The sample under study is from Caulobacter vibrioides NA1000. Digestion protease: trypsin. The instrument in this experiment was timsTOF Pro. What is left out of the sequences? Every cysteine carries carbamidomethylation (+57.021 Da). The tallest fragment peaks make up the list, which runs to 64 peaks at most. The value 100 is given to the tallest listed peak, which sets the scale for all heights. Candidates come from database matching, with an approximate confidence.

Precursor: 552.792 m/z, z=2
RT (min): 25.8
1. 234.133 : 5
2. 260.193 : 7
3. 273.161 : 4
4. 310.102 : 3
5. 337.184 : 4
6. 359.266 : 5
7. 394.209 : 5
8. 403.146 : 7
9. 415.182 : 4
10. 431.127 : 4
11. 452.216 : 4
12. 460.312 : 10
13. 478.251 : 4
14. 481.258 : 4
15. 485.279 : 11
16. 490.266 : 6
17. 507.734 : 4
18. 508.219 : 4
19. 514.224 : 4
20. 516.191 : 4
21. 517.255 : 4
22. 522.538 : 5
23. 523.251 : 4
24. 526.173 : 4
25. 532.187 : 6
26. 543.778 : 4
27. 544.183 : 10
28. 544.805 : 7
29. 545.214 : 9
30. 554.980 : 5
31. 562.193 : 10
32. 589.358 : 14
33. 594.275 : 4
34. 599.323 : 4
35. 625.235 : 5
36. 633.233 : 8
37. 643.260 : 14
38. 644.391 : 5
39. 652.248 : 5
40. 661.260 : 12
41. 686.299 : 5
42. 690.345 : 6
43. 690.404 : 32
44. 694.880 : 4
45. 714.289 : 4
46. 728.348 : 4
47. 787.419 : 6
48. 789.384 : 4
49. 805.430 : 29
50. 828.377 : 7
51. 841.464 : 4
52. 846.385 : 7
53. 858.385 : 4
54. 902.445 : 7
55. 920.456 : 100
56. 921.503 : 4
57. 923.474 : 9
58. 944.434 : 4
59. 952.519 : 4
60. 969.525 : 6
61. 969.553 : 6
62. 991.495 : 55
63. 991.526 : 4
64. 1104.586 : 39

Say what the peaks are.
y3 +VLK 359.266, y4 +T 460.312, y5 +E 589.358, y6 +T 690.404, y7 +D 805.430, y8 +D 920.456, y9 +A 991.495, b4 415.182, y7-H2O 787.419, y7-H2O++ 394.209, y8-H2O 902.445, y8-NH3++ 452.216, int(ADDT) 403.146

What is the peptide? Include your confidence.
LADDTETVLK
Estimated confidence: high
Other possibilities: none

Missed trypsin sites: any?
No, none.